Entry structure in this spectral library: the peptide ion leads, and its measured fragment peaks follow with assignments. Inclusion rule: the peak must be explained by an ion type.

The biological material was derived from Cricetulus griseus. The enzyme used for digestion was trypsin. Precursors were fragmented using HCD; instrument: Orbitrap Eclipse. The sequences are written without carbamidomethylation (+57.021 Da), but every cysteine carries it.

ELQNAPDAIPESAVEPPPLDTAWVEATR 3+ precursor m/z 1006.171
175.118 7 y1
195.112 3 int. PP
199.107 3 int. PE-CO
227.102 7 int. PE
229.118 2 int. VE
284.124 4 int. APD
296.124 6 int. PES-H2O
314.135 4 int. PES
347.204 3 y3
353.182 3 b3-H2O
385.172 5 int. PESA
397.208 4 int. PDAI
467.225 2 b4-H2O
476.246 3 y4
484.241 8 int. PESAV
520.278 3 int. PPPLD
538.263 14 b5-H2O
556.273 15 b5
575.315 3 y5
613.283 20 int. PESAVE
629.825 6 y11^2
678.352 48 y12^2
726.879 100 y13^2
761.397 5 y6
821.384 3 b8-H2O
822.366 4 b8-NH3
832.434 3 y7
839.390 5 b8
924.481 3 a9
933.480 9 y8
935.451 12 b9-NH3
952.475 36 b9
1033.020 3 y19^2
1048.509 6 y9
1258.646 17 y11
1336.646 4 b13
1355.698 20 y12
1435.719 3 b14
1452.751 68 y13
1547.725 2 b15-NH3
1563.783 3 y14-H2O
1564.761 6 b15
1581.793 10 y14
1680.860 2 y15
Confidence in the match: 99%

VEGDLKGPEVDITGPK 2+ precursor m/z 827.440
147.113 2 y1
201.124 7 a2
226.155 3 y2-H2O
229.119 12 b2
242.187 7 int. LK
244.166 11 y2
286.140 4 b3
301.188 12 y3
302.099 7 int. EGD
357.214 3 int. DLK
387.189 5 int. DITG
401.168 22 b4
402.236 11 y4
415.183 9 int. EGDL
486.257 15 a5
496.241 2 b5-H2O
514.252 11 b5
515.320 11 y5
570.818 17 y11^2
624.338 2 b6-H2O
627.360 13 y12^2
630.347 6 y6
642.348 7 b6
681.358 2 b7-H2O
699.369 11 b7
713.384 16 y14^2
729.416 4 y7
768.901 3 y15-H2O^2
777.906 9 y15^2
818.435 8 precursor-H2O^2
955.512 29 y9
994.522 3 y10-H2O
1012.534 100 y10
1024.530 2 b10
1139.561 6 b11
1140.627 24 y11
1253.710 4 y12
1353.693 2 b13
1410.715 3 b14
1425.761 4 y14
Confidence in the match: 99%

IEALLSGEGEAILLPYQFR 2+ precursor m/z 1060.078
175.119 30 y1
243.134 19 b2
286.177 7 a3
314.172 48 b3
399.261 8 a4
427.256 21 b4
710.363 100 y5
823.448 30 y6
936.531 41 y7
999.501 7 b10
1049.616 17 y8
1070.538 13 b11
1120.654 20 y9
1183.620 8 b12
1306.716 29 y11
1435.760 8 y12
1492.779 41 y13
1579.813 47 y14
1692.896 19 y15
Confidence in the match: 99%

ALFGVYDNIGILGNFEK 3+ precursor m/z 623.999
157.133 27 a2
171.113 10 int. IG
185.129 17 b2
205.098 8 int. FG
228.134 6 int. NI
258.144 7 y2-H2O
276.156 8 y2
279.098 6 int. YD
285.156 6 int. NIG
304.166 7 int. FGV
319.138 6 int. GNF
389.219 9 b4
393.141 10 int. YDN
460.292 6 a5
488.288 11 b5
537.270 7 y4
594.290 100 y5
690.344 6 y6-NH3
707.374 98 y6
748.368 7 b7-H2O
820.455 17 y7
863.396 9 b8-NH3
877.479 93 y8
880.422 16 b8
891.462 6 y16-NH3^2
1033.505 8 b10-NH3
1050.528 12 b10
Confidence in the match: 99%

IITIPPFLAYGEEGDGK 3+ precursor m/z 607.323
199.181 55 a2
204.135 17 y2
227.176 35 b2
310.213 13 b3-H2O
342.182 30 int. PPF
376.185 23 y4
423.299 12 b4-H2O
427.681 15 y8^2
455.266 21 int. IPPF
505.227 18 y5
526.305 16 int. PPFLA
634.270 14 y6
641.803 12 y12^2
690.329 100 y13^2
691.291 83 y7
764.470 12 b7-H2O
782.483 38 b7
854.354 64 y8
925.391 60 y9
1038.476 12 y10
1282.595 12 y12
Confidence in the match: 99%